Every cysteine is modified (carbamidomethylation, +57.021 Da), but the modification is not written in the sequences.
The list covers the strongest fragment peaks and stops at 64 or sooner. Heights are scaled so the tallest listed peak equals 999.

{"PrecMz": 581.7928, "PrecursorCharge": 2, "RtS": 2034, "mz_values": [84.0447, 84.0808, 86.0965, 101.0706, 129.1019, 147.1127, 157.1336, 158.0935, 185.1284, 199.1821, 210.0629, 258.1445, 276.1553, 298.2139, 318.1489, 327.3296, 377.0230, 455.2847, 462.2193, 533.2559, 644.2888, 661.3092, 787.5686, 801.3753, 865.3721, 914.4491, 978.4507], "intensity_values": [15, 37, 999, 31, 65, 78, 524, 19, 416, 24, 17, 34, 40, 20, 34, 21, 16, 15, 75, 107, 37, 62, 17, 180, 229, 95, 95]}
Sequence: ALLGM[Oxidation]QAGEEK, 99%
PTMs: oxidation on M5
Mass error: +0.9 ppm
Bond coverage: 7 of 10
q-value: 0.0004
From protein: Trigger factor (tig, P56420)
Position in protein: 205-215
Residues whose order the peaks leave open: A1-L2, G4-M5, G8-E9
What each peak is:
86.0965 → imm. L/I
157.1336 → a2
185.1284 → b2
865.3721 → y8
801.3753 → y8-CH4SO
533.2559 → y5
978.4507 → y9
147.1127 → y1
462.2193 → y4
129.1019 → y1-H2O
661.3092 → y6
276.1553 → y2
84.0808 → imm. K-NH3
644.2888 → y6-NH3
318.1489 → internal-LGM[Oxidation]
258.1445 → y2-H2O
101.0706 → imm. Q
298.2139 → b3
84.0447 → imm. E-H2O

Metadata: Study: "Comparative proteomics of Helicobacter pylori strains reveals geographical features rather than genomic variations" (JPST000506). Experimental condition: organism: Helicobacter pylori. Digest: trypsin.